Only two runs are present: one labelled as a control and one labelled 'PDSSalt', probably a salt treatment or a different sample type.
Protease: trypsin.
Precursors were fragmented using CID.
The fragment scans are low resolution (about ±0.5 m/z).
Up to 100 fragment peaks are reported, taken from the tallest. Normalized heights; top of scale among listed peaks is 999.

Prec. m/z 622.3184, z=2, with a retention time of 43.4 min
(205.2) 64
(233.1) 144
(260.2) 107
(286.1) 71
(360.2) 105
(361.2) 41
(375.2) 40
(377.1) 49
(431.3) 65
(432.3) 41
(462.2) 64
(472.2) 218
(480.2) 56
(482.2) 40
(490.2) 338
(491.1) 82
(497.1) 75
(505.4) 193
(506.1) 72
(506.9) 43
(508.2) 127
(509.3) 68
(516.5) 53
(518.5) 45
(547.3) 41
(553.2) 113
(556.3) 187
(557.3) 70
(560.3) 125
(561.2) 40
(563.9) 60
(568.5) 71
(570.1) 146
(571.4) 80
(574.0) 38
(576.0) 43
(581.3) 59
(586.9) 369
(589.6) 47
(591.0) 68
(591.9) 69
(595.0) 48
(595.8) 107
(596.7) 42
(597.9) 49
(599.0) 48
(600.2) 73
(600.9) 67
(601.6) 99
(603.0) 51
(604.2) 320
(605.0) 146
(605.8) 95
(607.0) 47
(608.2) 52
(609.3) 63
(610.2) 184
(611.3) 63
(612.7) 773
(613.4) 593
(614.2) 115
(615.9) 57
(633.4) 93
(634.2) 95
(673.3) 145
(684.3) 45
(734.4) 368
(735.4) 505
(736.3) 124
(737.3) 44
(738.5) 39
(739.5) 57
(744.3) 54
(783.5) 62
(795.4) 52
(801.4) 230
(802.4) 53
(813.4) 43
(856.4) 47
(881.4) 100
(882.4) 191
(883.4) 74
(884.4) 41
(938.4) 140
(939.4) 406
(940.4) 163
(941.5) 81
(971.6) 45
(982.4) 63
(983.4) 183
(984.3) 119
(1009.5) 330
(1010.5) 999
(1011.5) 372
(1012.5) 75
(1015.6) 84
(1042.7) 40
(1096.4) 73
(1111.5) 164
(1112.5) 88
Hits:
* EVDVGALEAGGAR (90%)
Chemical formula: C51H86N16O20
Calculated mass: 1242.6204 Da
Explained intensity: 20%
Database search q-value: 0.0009
Observed mass: 1242.622 Da
Peak assignments:
613.4: p-18^2
801.4: y9
472.2: a5
882.4: y10-18
673.3: y7
508.2: y11^2
560.3: y6
553.2: b6-18
360.2: y4
1015.6: y11
571.4: b6
286.1: y3-17
431.3: y5
783.5: y9-18
744.3: y8
802.4: y9 13C
795.4: b8-18
684.3: b7
813.4: b8
561.2: y6 13C
482.2: b5-18